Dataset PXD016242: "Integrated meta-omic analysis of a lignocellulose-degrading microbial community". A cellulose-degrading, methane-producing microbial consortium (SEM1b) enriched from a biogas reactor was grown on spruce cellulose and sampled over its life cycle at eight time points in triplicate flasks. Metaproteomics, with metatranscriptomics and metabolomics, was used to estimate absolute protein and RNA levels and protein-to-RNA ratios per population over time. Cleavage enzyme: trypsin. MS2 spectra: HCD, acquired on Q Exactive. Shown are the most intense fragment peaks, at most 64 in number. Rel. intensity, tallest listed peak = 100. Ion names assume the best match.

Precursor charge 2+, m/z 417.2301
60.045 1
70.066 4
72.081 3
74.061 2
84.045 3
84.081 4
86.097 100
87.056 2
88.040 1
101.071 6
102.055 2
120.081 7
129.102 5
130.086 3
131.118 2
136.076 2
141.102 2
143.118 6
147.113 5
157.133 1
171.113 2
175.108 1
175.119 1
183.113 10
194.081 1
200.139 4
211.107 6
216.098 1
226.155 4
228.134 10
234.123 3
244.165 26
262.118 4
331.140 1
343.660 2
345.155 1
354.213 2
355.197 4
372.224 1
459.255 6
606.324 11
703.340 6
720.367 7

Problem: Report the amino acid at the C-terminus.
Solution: K, that is, lysine.

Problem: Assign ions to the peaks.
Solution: imm(S) 60.05 | imm(P) 70.07 | imm(Q-17) 84.05 | imm(K-17) 84.08 | imm(L/I) 86.10 | imm(N) 87.06 | imm(Q) 101.07 | imm(F) 120.08 | y1-18 129.10 | y1-17 130.09 | y1 147.11 | a2 200.14 | b2-17 211.11 | internal SQ 216.10 | y2-18 226.16 | b2 228.13 | internal NF-28 234.12 | y2 244.17 | internal NF 262.12 | y3-18 354.21 | y3-17 355.20 | y3 372.22 | y4 459.26 | y5 606.32 | y6-17 703.34 | y6 720.37

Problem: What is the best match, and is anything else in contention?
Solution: LNFSQPK [secure]

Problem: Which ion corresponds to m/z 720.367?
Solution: m/z 720.367, ion y6, the last 6 residues (NFSQPK), charge 1+.

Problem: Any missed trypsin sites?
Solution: None present.